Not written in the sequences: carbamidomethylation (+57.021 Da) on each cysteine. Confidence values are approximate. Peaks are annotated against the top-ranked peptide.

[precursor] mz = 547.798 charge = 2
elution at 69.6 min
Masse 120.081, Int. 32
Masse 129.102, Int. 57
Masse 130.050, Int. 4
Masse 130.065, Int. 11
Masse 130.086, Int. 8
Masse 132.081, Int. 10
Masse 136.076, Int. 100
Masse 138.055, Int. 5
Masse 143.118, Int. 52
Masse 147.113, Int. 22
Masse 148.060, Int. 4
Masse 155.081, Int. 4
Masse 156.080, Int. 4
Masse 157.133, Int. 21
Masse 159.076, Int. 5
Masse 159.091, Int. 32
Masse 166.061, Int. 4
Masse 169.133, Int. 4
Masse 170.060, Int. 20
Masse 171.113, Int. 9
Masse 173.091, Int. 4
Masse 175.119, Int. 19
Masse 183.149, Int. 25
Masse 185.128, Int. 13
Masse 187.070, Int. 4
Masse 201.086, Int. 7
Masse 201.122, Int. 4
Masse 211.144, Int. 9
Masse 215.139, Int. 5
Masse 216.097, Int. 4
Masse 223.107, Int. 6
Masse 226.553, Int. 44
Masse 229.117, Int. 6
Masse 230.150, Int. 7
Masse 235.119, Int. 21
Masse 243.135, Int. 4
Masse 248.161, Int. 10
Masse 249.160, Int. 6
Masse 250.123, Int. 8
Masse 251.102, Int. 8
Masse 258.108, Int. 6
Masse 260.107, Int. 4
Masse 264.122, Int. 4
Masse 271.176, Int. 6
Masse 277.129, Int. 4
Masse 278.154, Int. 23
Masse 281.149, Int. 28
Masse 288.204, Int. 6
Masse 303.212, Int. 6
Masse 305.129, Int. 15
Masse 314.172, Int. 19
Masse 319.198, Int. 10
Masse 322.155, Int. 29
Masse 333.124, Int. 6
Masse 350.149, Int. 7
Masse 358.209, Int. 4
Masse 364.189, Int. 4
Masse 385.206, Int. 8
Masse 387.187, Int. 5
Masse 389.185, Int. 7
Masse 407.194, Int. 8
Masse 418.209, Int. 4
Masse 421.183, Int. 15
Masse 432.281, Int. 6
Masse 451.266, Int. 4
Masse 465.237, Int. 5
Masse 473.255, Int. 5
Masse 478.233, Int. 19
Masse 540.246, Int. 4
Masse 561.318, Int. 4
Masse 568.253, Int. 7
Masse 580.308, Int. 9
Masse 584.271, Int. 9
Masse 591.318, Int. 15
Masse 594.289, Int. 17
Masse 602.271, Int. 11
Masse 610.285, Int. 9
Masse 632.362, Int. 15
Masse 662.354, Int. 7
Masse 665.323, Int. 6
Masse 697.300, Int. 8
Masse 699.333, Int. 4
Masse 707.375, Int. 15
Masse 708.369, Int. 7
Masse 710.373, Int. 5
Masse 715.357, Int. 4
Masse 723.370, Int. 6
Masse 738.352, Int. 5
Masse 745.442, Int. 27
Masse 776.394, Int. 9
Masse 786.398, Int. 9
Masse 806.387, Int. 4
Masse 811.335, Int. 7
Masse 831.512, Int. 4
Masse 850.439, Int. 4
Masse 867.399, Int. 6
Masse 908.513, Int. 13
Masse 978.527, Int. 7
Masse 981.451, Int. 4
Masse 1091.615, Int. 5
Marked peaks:
136.08	Y immonium
129.10	y1-H2O
159.09	W immonium
322.16	a2
745.44	y7
147.11	y1
314.17	int. IAE
632.36	y6
908.51	y8
319.20	y3
248.16	y2
776.39	b6
130.09	y1-NH3
385.21	int. AEIA
230.15	y2-H2O
350.15	b2
432.28	y4
561.32	y5
Leading candidate: WYIAEIATK
Confidence in the match: 99%
Modified residues: none; Theoretical neutral mass: 1093.5808 Da; Intensity explained: 33%; Bonds covered: 8 of 8; Protein: Acyl-CoA dehydrogenase (Ferpe_0708, H9UBD8); Position in protein: 283-291; Specificity: one end was not made by the enzyme; Residues whose order the peaks leave open: none

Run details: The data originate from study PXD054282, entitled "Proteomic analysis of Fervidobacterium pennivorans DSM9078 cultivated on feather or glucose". Species: Fervidobacterium pennivorans DSM 9078. Experimental condition: strain: DSM 9078; genome: CP003260. Digestion enzyme: trypsin. Measurements were performed with Orbitrap Exploris 480 as the instrument.